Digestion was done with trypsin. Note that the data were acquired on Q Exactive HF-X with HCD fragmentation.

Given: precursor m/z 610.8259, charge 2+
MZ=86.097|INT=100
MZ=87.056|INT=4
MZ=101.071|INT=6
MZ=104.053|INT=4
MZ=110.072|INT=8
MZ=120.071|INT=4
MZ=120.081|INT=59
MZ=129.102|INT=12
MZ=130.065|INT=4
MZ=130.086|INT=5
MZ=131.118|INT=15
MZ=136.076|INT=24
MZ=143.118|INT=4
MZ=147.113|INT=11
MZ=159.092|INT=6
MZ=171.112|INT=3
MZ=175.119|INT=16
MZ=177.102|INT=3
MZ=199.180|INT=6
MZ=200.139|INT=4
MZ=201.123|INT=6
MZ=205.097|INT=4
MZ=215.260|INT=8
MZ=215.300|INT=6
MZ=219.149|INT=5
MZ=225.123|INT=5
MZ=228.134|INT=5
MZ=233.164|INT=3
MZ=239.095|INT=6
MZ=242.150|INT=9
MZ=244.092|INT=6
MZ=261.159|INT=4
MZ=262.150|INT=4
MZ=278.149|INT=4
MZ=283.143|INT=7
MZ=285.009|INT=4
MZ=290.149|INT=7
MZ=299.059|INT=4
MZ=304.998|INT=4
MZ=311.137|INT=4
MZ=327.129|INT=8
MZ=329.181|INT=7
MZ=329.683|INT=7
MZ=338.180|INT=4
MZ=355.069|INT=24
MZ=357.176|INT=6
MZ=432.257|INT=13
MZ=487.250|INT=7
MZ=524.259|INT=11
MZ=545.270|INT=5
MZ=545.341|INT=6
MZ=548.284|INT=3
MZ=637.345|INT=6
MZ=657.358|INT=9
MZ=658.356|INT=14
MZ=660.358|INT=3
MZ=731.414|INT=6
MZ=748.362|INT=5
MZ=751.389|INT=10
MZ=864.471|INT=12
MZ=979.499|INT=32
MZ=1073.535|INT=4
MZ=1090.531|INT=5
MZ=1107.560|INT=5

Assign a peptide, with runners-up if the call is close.
IQDLNIWYR
Probability: 99%
Next best: none

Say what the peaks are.
y1 (175.12) | y2 (338.18) | y3 (524.26) | y4 (637.35) | y5 (751.39) | y6 (864.47) | y7 (979.50) | y8 (1107.56) | b2 (242.15) | b3 (357.18) | y8-17 (1090.53) | b2-17 (225.12) | a3 (329.18) | internal LN-28 (200.14) | internal LN (228.13) | internal QD (244.09) | immonium L/I (86.10) | immonium N (87.06) | immonium Q (101.07) | immonium Y (136.08) | immonium W (159.09)

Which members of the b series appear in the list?
b2 and b3.

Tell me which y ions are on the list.
y1, y2, y3, y4, y5, y6, y7 and y8.

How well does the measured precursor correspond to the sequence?
Using the theoretical m/z of 610.8248, one obtains an error of +1.9 ppm.

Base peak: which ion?
At m/z 86.097 the ion is immonium L/I, which denotes the immonium ion of leucine or isoleucine.